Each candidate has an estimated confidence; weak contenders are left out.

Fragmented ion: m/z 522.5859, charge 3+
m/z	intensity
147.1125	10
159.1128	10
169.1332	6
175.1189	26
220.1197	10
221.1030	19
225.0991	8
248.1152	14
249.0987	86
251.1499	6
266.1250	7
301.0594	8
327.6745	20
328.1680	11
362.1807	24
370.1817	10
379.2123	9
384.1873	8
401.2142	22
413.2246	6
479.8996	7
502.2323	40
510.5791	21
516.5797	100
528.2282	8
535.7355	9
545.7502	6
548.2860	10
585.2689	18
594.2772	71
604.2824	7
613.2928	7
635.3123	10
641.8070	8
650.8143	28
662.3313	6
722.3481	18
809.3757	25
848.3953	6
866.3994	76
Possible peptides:
1. QHLPSHGSSSFPER (prob. 99%)
Error: -1.5 ppm
Bonds covered: 12 of 13
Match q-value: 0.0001
Protein match: (thale cress) hypothetical protein (AT9943_LOCUS14297, A0A7G2EW36)
Residues: 216-229
Organism: Arabidopsis thaliana
Fragment annotation:
147.1125	10	?
159.1128	10	?
169.1332	6	?
175.1189	26	y1
220.1197	10	?
221.1030	19	?
225.0991	8	int SH
248.1152	14	b2-H2O
249.0987	86	b2-NH3
251.1499	6	int HL
266.1250	7	b2
301.0594	8	?
327.6745	20	?
328.1680	11	?
362.1807	24	b3-NH3
370.1817	10	b7-H2O²⁺
379.2123	9	b3
384.1873	8	y3-NH3
401.2142	22	y3
413.2246	6	?
479.8996	7	y13³⁺
502.2323	40	y9²⁺
510.5791	21	?
516.5797	100	parent-H2O³⁺
528.2282	8	?
535.7355	9	?
545.7502	6	y10²⁺
548.2860	10	y4
585.2689	18	y11-H2O²⁺
594.2772	71	y11²⁺
604.2824	7	?
613.2928	7	?
635.3123	10	y5
641.8070	8	y12-H2O²⁺
650.8143	28	y12²⁺
662.3313	6	?
722.3481	18	y6
809.3757	25	y7
848.3953	6	y8-H2O
866.3994	76	y8

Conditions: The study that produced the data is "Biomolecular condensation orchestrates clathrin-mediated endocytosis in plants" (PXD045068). Sample source (organism): Arabidopsis thaliana. Digestion of the proteins employed trypsin. The mass spectrometer used for acquisition was Q Exactive.